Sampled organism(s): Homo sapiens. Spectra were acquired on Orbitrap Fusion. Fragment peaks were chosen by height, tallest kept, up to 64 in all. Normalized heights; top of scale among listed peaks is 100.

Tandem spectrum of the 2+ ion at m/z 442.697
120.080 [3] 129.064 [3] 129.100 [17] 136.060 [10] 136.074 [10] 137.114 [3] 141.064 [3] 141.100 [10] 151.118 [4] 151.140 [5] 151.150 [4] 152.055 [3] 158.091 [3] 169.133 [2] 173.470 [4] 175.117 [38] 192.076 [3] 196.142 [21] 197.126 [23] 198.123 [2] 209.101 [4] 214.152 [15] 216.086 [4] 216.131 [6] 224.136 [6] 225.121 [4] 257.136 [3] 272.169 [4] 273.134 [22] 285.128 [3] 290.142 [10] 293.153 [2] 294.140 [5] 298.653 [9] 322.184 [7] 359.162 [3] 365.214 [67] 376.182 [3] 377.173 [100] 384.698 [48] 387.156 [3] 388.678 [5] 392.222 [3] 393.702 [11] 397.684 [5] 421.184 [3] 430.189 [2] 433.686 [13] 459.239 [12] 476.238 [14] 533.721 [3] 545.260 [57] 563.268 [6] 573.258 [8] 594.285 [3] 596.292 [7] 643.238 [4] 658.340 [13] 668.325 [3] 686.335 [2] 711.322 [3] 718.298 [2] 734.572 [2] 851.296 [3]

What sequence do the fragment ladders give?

The precursor, m/z 442.697 with charge state 2+, has neutral mass 883.379 Da.

From the C-terminus, the y series, with water plus one proton (19.018) as its origin:
y1 175.117: +156.099 = R
y2 290.142: +115.025 = D
y3 377.173: +87.031 = S
y4 476.238: +99.065 = V
y5 643.238: +167.000 = S(+79.97)
Step from the final y ion to the whole peptide (MH+): 241.15 = a gap that may be L/I + Q (this step gives no order)

Partial sequence: (241.15 Da)S[Phospho]VSDR.

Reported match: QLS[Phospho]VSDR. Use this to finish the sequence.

241.15 Da is QL, whose residues add up to 241.143.
The peptide's calculated mass is 883.380 Da.

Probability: 0.99
Ions assigned: 175.117 is y1 +R, 290.142 is y2 +D, 377.173 is y3 +S, 476.238 is y4 +V, 643.238 is y5 +S[Phospho], 158.091 is y1-NH3, 359.162 is y3-H2O, 545.260 is y5-H3PO4, 273.134 is y5-H3PO4²⁺, 658.340 is y6-H3PO4, 224.136 is b2-H2O, 225.121 is b2-NH3, 214.152 is a2, 393.702 is precursor-H3PO4²⁺, 433.686 is precursor-H2O²⁺